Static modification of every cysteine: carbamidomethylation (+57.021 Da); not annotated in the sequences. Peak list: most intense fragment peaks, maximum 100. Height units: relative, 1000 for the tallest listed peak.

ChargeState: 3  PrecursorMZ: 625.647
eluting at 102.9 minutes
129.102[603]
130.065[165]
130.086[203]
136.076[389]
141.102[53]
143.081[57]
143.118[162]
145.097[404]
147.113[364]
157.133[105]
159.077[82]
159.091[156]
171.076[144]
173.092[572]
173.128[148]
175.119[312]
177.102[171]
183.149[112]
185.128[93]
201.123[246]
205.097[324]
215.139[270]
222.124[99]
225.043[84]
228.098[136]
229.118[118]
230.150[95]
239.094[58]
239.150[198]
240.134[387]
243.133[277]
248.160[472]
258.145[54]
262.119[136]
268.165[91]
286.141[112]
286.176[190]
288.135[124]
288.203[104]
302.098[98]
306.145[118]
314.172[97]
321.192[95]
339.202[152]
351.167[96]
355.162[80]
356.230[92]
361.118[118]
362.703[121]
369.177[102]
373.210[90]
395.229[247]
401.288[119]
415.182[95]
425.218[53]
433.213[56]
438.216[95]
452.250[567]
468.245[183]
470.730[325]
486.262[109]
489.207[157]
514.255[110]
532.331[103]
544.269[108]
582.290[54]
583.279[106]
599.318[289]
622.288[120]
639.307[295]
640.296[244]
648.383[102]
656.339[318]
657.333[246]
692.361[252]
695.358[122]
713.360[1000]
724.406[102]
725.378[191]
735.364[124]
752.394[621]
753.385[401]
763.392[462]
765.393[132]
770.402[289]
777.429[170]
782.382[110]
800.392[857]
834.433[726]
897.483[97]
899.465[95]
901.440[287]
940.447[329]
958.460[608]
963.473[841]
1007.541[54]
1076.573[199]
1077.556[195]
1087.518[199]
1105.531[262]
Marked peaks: 147.113 y1; 248.160 y2; 395.229 y3; 452.250 y4; 599.318 y5; 656.339 y6; 713.360 y7; 800.392 y8; 901.440 y9; 958.460 y10; 1105.531 y11; 356.230 b3; 770.402 b7; 129.102 y1-H2O; 130.086 y1-NH3; 230.150 y2-H2O; 782.382 y8-H2O; 940.447 y10-H2O; 470.730 y10-H2O(2+); 1087.518 y11-H2O; 544.269 y11-H2O(2+); 239.150 b2-H2O; 240.134 b2-NH3; 339.202 b3-NH3; 468.245 b4-NH3; 582.290 b5-H2O; 639.307 b6-H2O; 640.296 b6-NH3; 752.394 b7-H2O; 899.465 b8-H2O; 159.077 GT internal; 177.102 FG-CO internal; 201.123 VE-CO internal; 205.097 FG internal; 229.118 VE internal; 262.119 GGF internal; 286.141 DGI internal; 288.135 FGT-H2O internal; 302.098 EDG internal; 306.145 FGT internal; 415.182 EDGI internal
Best hit: QKVEDGIFGTSGGFGFTK
Confidence: confident, 99%
Modified residues: none; Elemental formula: C85H127N21O27; Theoretical neutral mass: 1873.9210 Da; Intensity explained: 52%; Cleavages seen: 12 of 17; Order not fixed by the main ion series: Q1-V3, E4-I7

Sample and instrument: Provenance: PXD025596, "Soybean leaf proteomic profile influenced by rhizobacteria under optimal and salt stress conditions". The sample was prepared from Glycine max. Recorded for this sample: material: leaf; setting: growth chamber, vermiculite; time: 28 days after planting. The proteins underwent trypsin digestion. Recorded on Q Exactive HF.